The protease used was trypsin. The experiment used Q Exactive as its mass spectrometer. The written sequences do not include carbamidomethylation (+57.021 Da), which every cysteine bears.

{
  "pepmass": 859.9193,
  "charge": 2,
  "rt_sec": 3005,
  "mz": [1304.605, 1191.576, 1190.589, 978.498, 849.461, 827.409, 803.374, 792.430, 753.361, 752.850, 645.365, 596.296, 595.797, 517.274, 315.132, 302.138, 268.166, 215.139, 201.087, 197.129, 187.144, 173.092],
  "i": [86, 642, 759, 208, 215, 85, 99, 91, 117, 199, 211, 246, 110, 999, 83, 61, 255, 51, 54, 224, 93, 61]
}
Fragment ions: {"517.274": "y5", "645.365": "y6", "792.430": "y7", "849.461": "y8", "978.498": "y9", "1190.589": "y11", "595.797": "y11²⁺", "1304.605": "y12", "752.850": "y14²⁺", "803.374": "y15²⁺", "215.139": "b2", "197.129": "b2-H2O", "268.166": "b3-H2O", "187.144": "a2", "173.092": "internal-TA", "201.087": "internal-AE", "315.132": "internal-AEN"}
Assignment: ITAENPDEGFKPTSGR (prob. 99%)
Mods: none
Chemical formula: C73H115N21O27
Theoretical neutral mass: 1717.8271 Da
Error: -1.8 ppm
Matched intensity: 77%
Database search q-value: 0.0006
Precursor neutral mass: 1717.824 Da
Order not shown by the fragments: A3-E4, P6-D7, P12-R16